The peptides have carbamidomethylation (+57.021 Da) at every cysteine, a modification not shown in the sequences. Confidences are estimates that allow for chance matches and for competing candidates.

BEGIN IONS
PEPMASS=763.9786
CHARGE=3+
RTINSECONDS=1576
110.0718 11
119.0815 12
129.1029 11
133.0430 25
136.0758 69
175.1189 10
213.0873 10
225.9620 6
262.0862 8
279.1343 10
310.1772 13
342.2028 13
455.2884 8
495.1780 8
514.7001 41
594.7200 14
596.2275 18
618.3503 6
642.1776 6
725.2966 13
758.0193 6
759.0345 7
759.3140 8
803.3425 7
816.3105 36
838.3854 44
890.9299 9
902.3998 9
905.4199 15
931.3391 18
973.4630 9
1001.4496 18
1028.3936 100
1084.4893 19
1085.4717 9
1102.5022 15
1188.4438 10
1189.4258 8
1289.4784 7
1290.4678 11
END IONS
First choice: VVHCDNLYTCPDGYTCCR
How sure: very high, 99%
Modified residues: only the fixed ones
Chemical formula: C93H140N28O32S4
Theoretical neutral mass: 2288.9071 Da
Intensity explained: 73%
Measured neutral mass: 2288.914 Da
Peptide ends: one end was not made by the enzyme
Stretches of unproven order: V1-N6, G13-Y14
Peak labels: 175.1189: y1, 495.1780: y3, 596.2275: y4, 816.3105: y6, 931.3391: y7, 1028.3936: y8, 514.7001: y8^2+, 594.7200: y9^2+, 1289.4784: y10, 725.2966: b6, 838.3854: b7, 1001.4496: b8, 1102.5022: b9, 1084.4893: b9-H2O, 1085.4717: b9-NH3, 213.0873: int PD, 262.0862: int TC, 110.0718: imm H, 133.0430: imm C(cam), 136.0758: imm Y

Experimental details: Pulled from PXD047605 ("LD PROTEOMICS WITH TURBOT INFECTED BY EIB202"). The sample under study is from Scophthalmus maximus. Turbot were injected intraperitoneally with PBS, live Edwardsiella piscicida EIB202, or inactivated EIB202 to test how immune stimulation changes the liver lipid droplet proteome. Liver lipid droplets were isolated 48 hours after injection and analysed by label-free quantitative proteomics. Sample conditions: material: liver lipid droplets; time: 48 hours post-injection; treatment: PBS injection (control). Digestion was done with trypsin. Fragment spectra were generated by HCD and measured on Q Exactive HF.